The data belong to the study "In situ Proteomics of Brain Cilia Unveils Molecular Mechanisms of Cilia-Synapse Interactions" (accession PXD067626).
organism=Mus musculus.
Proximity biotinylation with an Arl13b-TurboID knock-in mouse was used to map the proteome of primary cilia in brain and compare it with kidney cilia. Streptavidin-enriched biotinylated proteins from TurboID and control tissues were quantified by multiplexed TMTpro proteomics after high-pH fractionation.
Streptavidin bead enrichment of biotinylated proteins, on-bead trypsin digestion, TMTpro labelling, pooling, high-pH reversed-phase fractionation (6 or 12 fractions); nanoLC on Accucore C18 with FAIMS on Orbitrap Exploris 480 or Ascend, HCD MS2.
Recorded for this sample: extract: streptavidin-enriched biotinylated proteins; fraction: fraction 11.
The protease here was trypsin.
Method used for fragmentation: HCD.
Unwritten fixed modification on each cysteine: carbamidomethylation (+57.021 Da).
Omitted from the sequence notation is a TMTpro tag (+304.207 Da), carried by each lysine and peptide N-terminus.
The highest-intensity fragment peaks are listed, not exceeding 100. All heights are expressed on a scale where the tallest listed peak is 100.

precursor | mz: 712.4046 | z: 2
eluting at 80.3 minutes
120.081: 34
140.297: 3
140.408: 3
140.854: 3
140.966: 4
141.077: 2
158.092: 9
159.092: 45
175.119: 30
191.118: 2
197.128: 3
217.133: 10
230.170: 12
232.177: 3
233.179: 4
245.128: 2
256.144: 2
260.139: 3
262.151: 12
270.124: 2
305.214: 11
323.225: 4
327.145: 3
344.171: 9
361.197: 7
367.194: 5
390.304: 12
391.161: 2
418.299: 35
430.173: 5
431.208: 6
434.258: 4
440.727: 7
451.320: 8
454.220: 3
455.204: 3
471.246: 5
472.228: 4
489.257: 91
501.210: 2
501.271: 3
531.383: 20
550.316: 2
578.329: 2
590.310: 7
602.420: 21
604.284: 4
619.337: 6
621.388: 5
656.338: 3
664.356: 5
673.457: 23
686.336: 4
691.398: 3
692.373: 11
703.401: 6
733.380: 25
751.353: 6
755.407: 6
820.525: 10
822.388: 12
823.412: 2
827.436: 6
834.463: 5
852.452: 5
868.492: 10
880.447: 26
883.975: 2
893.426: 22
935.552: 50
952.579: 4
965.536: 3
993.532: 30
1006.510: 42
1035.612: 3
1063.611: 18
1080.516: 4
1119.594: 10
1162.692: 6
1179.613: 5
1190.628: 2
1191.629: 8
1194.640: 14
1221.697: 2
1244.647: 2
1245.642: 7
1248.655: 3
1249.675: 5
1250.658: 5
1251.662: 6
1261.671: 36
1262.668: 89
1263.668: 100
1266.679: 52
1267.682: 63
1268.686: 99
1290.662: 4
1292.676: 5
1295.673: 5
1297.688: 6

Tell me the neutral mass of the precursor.
The neutral mass is 1422.795 Da, from (m/z − 1.00728) × 2.

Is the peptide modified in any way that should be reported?
None to report.

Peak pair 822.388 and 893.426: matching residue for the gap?
Gap 71.038: alanine (A), residue mass 71.037.

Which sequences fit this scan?
LLAAFDQWR
Assignment confidence: 99%

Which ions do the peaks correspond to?
mz,ion
489.26,y3
935.55,b6
159.09,imm. W
1006.51,y8
418.30,b1
120.08,imm. F
175.12,y1
673.46,b4
893.43,y7
602.42,b3
531.38,b2
1063.61,b7
390.30,a1
822.39,y6
305.21,tag ion
820.53,b5
344.17,y2-NH3
158.09,y1-NH3
361.20,y2
751.35,y5
703.40,prec-H2O 2+
471.25,y3-H2O
430.17,DQW internal
472.23,y3-NH3
604.28,y4
1035.61,a7
391.16,FDQ internal

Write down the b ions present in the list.
b1, b2, b3, b4, b5, b6 and b7.